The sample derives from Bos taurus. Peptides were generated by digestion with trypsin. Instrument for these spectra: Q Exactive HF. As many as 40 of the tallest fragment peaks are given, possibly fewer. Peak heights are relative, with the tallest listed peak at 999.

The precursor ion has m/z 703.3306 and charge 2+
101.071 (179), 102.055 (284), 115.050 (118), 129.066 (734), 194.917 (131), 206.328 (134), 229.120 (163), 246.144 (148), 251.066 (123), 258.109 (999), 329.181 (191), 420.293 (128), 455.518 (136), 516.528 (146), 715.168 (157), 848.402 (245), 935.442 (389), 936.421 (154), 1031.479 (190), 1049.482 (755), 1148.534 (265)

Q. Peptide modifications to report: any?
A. None.

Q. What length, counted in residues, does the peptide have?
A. 13 residues in total.

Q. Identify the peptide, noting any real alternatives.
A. GAEVNSSERETNI
Probability correct: 0.99
Runners-up: -

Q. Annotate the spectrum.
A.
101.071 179 a2+
102.055 284 imm E
115.050 118 unassigned
129.066 734 b2+
194.917 131 unassigned
206.328 134 unassigned
229.120 163 y2-NH3+
246.144 148 y2+
251.066 123 unassigned
258.109 999 b3+
329.181 191 y3-H2O+
420.293 128 unassigned
455.518 136 unassigned
516.528 146 unassigned
715.168 157 unassigned
848.402 245 y7+
935.442 389 y8+
936.421 154 unassigned
1031.479 190 y9-H2O+
1049.482 755 y9+
1148.534 265 y10+

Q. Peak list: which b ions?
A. b2 and b3.

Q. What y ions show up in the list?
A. y2, y7, y8, y9 and y10.

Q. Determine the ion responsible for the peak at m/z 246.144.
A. The peak at m/z 246.144 is assigned to y2+, which represents the last 2 residues (NI), charge 1+.